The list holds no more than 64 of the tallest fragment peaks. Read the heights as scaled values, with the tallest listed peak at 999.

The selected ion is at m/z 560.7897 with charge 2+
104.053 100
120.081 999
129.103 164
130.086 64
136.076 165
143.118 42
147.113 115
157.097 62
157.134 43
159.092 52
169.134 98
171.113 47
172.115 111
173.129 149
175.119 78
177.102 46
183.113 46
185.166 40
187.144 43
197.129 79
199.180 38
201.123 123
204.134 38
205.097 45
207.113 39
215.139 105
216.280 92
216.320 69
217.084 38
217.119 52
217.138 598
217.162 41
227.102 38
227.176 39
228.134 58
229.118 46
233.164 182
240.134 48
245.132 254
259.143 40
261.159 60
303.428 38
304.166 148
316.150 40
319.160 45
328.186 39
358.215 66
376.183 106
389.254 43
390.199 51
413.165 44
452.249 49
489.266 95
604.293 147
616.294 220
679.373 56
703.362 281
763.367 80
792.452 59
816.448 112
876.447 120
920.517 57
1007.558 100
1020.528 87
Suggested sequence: MILFPEADGK
Match probability: 99%
PTMs: none; Chemical formula: C51H81N11O15S; Theoretical neutral mass: 1119.5634 Da; Mass error: +1.3 ppm; Intensity explained: 50%; Cleavages seen: 7 of 9; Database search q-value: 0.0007; Species: Mus musculus; Observed mass: 1119.565 Da; Residues whose order the peaks leave open: M1-I2, P5-E6
Interpreted peaks: 120.08 -> imm(F), 217.14 -> a2, 245.13 -> b2, 616.29 -> y6, 233.16 -> internal LF-CO, 129.10 -> y1-H2O, 876.45 -> y8, 147.11 -> y1, 104.05 -> imm(M), 763.37 -> y7, 358.22 -> b3, 130.09 -> y1-NH3, 261.16 -> internal LF, 390.20 -> y4, 319.16 -> y3, 413.17 -> internal PEAD, 227.18 -> internal IL, 199.18 -> internal IL-CO, 204.13 -> y2, 227.10 -> internal PE

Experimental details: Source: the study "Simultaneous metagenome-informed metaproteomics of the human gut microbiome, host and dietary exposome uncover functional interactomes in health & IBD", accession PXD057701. Species in the dataset: Homo sapiens and Mus musculus. Stool lysed in 5% SDS, S-trap tryptic digestion, Oasis HLB cleanup; nanoUPLC HSS T3 C18, 155 min gradient; Q Exactive HF-X data-dependent Top10 label-free acquisition. Peptides were produced with trypsin as the protease. Fragmented using HCD.